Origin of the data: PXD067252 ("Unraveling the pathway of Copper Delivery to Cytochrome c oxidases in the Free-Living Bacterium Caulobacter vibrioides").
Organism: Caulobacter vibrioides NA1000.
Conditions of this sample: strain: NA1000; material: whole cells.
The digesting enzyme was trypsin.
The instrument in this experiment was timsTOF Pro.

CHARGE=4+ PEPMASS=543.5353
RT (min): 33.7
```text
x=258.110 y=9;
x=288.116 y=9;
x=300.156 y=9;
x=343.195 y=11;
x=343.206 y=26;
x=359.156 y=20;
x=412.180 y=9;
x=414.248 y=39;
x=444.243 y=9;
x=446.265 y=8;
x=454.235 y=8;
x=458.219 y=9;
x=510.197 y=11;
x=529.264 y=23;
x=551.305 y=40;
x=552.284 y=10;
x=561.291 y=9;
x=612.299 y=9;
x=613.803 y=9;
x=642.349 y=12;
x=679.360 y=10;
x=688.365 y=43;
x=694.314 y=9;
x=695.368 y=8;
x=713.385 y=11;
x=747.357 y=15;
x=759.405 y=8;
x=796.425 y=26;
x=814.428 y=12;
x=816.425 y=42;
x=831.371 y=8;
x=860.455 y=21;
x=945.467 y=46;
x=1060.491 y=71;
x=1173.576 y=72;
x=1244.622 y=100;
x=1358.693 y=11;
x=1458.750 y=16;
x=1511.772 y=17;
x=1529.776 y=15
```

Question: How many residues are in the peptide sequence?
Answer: A total of 22 residues.

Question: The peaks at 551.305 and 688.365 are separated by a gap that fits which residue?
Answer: Difference 137.060, in line with histidine (H) (residue mass 137.059).

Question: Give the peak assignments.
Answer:
y3: 343.206
y4: 414.248
y5: 551.305
y6: 688.365
y7: 759.405
y8: 816.425
y9: 945.467
y10: 1060.491
y11: 1173.576
y12: 1244.622
y13^2: 679.360
y14: 1458.750
y15: 1529.776
b4: 343.195
b7: 642.349
b8: 713.385
b9: 814.428
y12-H2O^2: 613.803
y15-H2O: 1511.772
b5-H2O: 454.235
b8-H2O: 695.368
b9-H2O: 796.425
GEA internal: 258.110
EAV internal: 300.156
ATGE internal: 359.156

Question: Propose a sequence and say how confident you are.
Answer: IATGEAVATLAIDEGAHHAPAR
Certainty: high

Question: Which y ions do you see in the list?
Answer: y3, y4, y5, y6, y7, y8, y9, y10, y11, y12, y13, y14 and y15.

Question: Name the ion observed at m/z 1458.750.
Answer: m/z 1458.750 is labelled y14, which refers to the last 14 residues (TLAIDEGAHHAPAR), charge 1+.

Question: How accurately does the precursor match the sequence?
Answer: That is an error of -0.5 ppm, since the calculated m/z is 543.5355.

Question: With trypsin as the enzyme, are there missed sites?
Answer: Count: 0.